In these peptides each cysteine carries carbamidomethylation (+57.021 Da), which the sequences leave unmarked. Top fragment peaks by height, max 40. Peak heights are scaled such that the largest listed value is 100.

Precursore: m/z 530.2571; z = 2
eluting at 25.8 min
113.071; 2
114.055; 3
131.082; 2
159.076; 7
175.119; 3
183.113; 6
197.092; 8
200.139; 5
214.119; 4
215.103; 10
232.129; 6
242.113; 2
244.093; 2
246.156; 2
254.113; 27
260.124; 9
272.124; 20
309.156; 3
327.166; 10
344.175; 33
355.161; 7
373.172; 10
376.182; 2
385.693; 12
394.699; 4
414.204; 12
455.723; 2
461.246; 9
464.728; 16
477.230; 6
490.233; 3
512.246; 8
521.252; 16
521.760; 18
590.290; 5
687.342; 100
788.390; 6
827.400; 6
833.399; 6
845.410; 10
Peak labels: 175.119 = y1 +R, 246.156 = y2 +A, 461.246 = y4 +SQ, 590.290 = y5 +E, 687.342 = y6 +P, 344.175 = y6^2+, 788.390 = y7 +T, 394.699 = y7^2+, 845.410 = y8 +G, 114.055 = b1 +(+42.01)-A, 215.103 = b2 +T, 272.124 = b3 +G, 373.172 = b4 +T, 385.693 = y7-18^2+, 827.400 = y8-18, 414.204 = y8-18^2+, 464.728 = y9-18^2+, 197.092 = b2-18, 254.113 = b3-18, 355.161 = b4-18, 521.252 = prec-18^2+, 131.082 = int. TG-28, 159.076 = int. TG, 242.113 = int. TGT-18, 260.124 = int. TGT
First choice: (+42.01)-ATGTPESQAR (confidence 99%)
PTMs: acetylation on the N-terminus
Elemental formula: C42H70N14O18
Precursor error: +0.4 ppm
Matched intensity: 81%
Backbone bonds with an ion: 8 of 9
Source protein: BLOC-1-related complex subunit 7 (BORCS7, Q96B45)
Location: 3-12
Protein's organism: Homo sapiens
Residues the ladder does not order: S7-Q8

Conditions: Organism: Homo sapiens. Recorded for this sample: material: cells; strain: 143B.TK- and its rho0 derivative (mixed); method: SILAC labelling, Q Exactive; silac mix: rho0 cells versus parental 143B.TK- cells. Spectra were acquired by HCD fragmentation.